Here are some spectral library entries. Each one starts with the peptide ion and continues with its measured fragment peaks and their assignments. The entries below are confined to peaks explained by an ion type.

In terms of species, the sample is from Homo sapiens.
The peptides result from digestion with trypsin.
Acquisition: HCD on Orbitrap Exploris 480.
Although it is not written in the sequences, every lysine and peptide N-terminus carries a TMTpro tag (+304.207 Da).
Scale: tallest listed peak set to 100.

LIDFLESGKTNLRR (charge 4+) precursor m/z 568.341
112.09, 9 [immonium R-NH3]
120.08, 100 [immonium F]
157.11, 4 [y1-H2O]
158.09, 3 [y1-NH3]
175.12, 52 [y1]
229.12, 5 [int. ID]
233.17, 7 [int. FL-CO]
235.11, 4 [int. DF-CO]
243.13, 3 [int. LE]
261.16, 3 [int. FL]
263.10, 2 [int. DF]
305.21, 13 [intact tag]
376.19, 3 [int. IDF]
390.30, 12 [a1]
412.59, 6 [y8³⁺]
418.30, 47 [b1]
427.28, 3 [y3-NH3]
493.30, 3 [y10³⁺]
531.38, 15 [b2]
541.32, 6 [y4-NH3]
542.32, 7 [y11³⁺]
574.86, 2 [y7²⁺]
609.87, 8 [y8-NH3²⁺]
618.38, 9 [y8²⁺]
642.37, 6 [y5-NH3]
646.41, 83 [b3]
659.40, 2 [y5]
673.89, 2 [y9-H2O²⁺]
674.39, 11 [y9-NH3²⁺]
682.90, 11 [y9²⁺]
730.93, 4 [y10-NH3²⁺]
739.44, 5 [y10²⁺]
765.48, 8 [a4]
793.48, 24 [b4]
804.46, 3 [y11-NH3²⁺]
812.98, 5 [y11²⁺]
813.48, 6 [y11²⁺ 13C]
861.98, 3 [y12-NH3²⁺]
862.48, 4 [y12-NH3²⁺ 13C]
870.49, 4 [y12²⁺]
870.99, 5 [y12²⁺ 13C]
906.57, 3 [b5]
918.52, 3 [y13-NH3²⁺]
927.03, 5 [y13²⁺]
1035.61, 2 [b6]
ID confidence: confident, 99%

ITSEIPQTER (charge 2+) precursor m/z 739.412
112.09, 10 [immonium R-NH3]
158.09, 13 [y1-NH3]
175.12, 100 [y1]
287.13, 5 [y2-NH3]
300.12, 8 [int. TSE-H2O]
304.16, 12 [y2]
305.21, 43 [intact tag]
309.16, 9 [int. PQT-H2O]
318.13, 12 [int. TSE]
327.17, 26 [int. PQT]
388.18, 16 [y3-NH3]
390.30, 34 [a1]
405.21, 12 [y3]
418.30, 54 [b1]
431.21, 6 [int. TSEI]
456.21, 18 [int. PQTE]
516.24, 5 [y4-NH3]
519.35, 15 [b2]
588.37, 6 [b3-H2O]
606.38, 13 [b3]
613.29, 69 [y5-NH3]
630.32, 82 [y5]
707.43, 17 [a4]
717.41, 13 [b4-H2O]
726.38, 10 [y6-NH3]
735.42, 98 [b4]
743.40, 74 [y6]
820.51, 12 [a5]
848.50, 47 [b5]
872.45, 10 [y7]
959.48, 22 [y8]
1042.51, 4 [y9-H2O]
1060.53, 64 [y9]
ID confidence: confident, 99%

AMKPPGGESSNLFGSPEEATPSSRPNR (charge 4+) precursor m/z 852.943
112.09, 19 [immonium R-NH3]
120.08, 31 [immonium F]
175.12, 49 [y1]
227.10, 20 [int. PE]
272.14, 12 [y2-NH3]
305.21, 46 [intact tag]
341.15, 8 [int. PGGE]
348.26, 15 [a1]
356.14, 17 [int. PEE]
369.19, 12 [y3-NH3]
376.25, 51 [b1]
386.22, 39 [y3]
398.71, 9 [y7-NH3²⁺]
407.22, 20 [y7²⁺]
427.18, 8 [int. PEEA]
438.20, 17 [int. PPGGE]
457.74, 8 [y8²⁺]
470.30, 100 [b3²⁺]
493.26, 25 [y9²⁺]
507.29, 32 [b2]
518.83, 9 [b4²⁺]
525.23, 9 [int. PPGGES]
557.78, 19 [y10²⁺]
564.35, 9 [int. MK]
595.86, 10 [b6²⁺]
670.83, 29 [y12²⁺]
688.90, 20 [b8²⁺]
714.35, 13 [y13²⁺]
732.41, 9 [b9²⁺]
742.86, 16 [y14²⁺]
766.92, 8 [b10-H2O²⁺]
775.93, 13 [b10²⁺]
796.40, 49 [y7-NH3]
813.43, 28 [y7]
816.39, 17 [y15²⁺]
832.95, 70 [b11²⁺]
889.49, 19 [b12²⁺]
897.45, 15 [y8-NH3]
911.60, 8 [a3]
914.48, 7 [y8]
939.59, 26 [b3]
968.49, 19 [y9-NH3]
985.51, 17 [y9]
1016.99, 13 [y19²⁺]
1097.53, 12 [y10-NH3]
1110.02, 8 [y21²⁺]
1114.56, 11 [y10]
1138.53, 11 [y22²⁺]
1187.06, 15 [y23²⁺]
1187.56, 28 [y23²⁺ 13C]
1226.58, 16 [y11-NH3]
1227.08, 27 [y24-NH3²⁺]
1235.58, 55 [y24²⁺]
1323.63, 29 [y12-NH3]
1340.66, 17 [y12]
1410.67, 9 [y13-NH3]
1467.68, 18 [y14-NH3]
1484.71, 8 [y14]
1485.72, 10 [y14 13C]
1614.75, 13 [y15-NH3]
ID confidence: confident, 99%

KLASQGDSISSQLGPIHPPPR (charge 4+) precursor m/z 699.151
110.07, 83 [immonium H]
112.09, 4 [immonium R-NH3]
147.08, 3 [int. SS-CO]
155.08, 6 [int. GP]
158.09, 4 [y1-NH3]
173.13, 3 [int. SI-CO]
175.07, 4 [int. SS]
175.12, 23 [y1]
195.11, 4 [int. PP]
201.12, 3 [int. SI]
216.10, 5 [int. SQ]
233.64, 4 [y4²⁺]
235.12, 4 [int. HP]
255.15, 4 [y2-NH3]
272.17, 6 [y2]
302.17, 6 [y5²⁺]
305.21, 17 [intact tag]
352.20, 9 [y3-NH3]
369.22, 17 [y3]
369.26, 4 [b1²⁺]
405.22, 4 [int. GPIH]
425.80, 7 [b2²⁺]
435.75, 4 [y8²⁺]
449.25, 16 [y4-NH3]
461.32, 13 [b3²⁺]
466.28, 100 [y4]
504.84, 13 [b4²⁺]
568.87, 13 [b5²⁺]
597.38, 5 [b6²⁺]
603.34, 16 [y5]
654.89, 35 [b7²⁺]
689.40, 17 [b8-H2O²⁺]
716.42, 3 [y6]
737.52, 3 [b1]
745.95, 4 [b9-H2O²⁺]
746.45, 4 [b9-H2O²⁺ 13C]
754.95, 15 [b9²⁺]
789.46, 6 [b10-H2O²⁺]
798.47, 11 [b10²⁺]
813.47, 16 [y7]
832.98, 8 [b11-H2O²⁺]
841.98, 4 [b11²⁺]
870.49, 38 [y8]
897.01, 5 [b12-H2O²⁺]
906.01, 6 [b12²⁺]
983.58, 14 [y9]
991.07, 3 [b14²⁺]
1094.61, 3 [y10-NH3]
1111.64, 3 [y10]
1198.67, 5 [y11]
1285.70, 9 [y12]
ID confidence: confident, 99%

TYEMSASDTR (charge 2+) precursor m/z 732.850
112.09, 9 [immonium R-NH3]
136.08, 5 [immonium Y]
157.11, 3 [y1-H2O]
158.09, 11 [y1-NH3]
175.12, 40 [y1]
258.16, 4 [y2-H2O]
259.14, 8 [y2-NH3]
261.09, 5 [int. EM]
265.12, 2 [int. YE-CO]
276.17, 100 [y2]
293.11, 3 [int. YE]
305.21, 11 [intact tag]
374.17, 3 [y3-NH3]
378.27, 2 [a1]
391.19, 2 [y3]
406.26, 5 [b1]
541.33, 2 [a2]
569.33, 4 [b2]
636.29, 3 [y6]
670.37, 4 [a3]
698.37, 12 [b3]
767.34, 8 [y7]
829.41, 5 [b4]
916.44, 3 [b5]
1059.44, 3 [y9]
ID confidence: confident, 99%

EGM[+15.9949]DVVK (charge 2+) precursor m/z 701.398
305.21, 74 [intact tag]
406.26, 13 [a1]
434.26, 25 [b1]
451.32, 100 [y1]
491.28, 4 [b2]
550.39, 39 [y2]
649.46, 14 [y3]
669.40, 20 [parent-CH4SO²⁺]
689.34, 35 [b4-CH4SO]
753.34, 7 [b4]
764.48, 6 [y4]
788.41, 22 [b5-CH4SO]
887.48, 13 [b6-CH4SO]
904.54, 6 [y6-CH4SO]
ID confidence: confident, 99%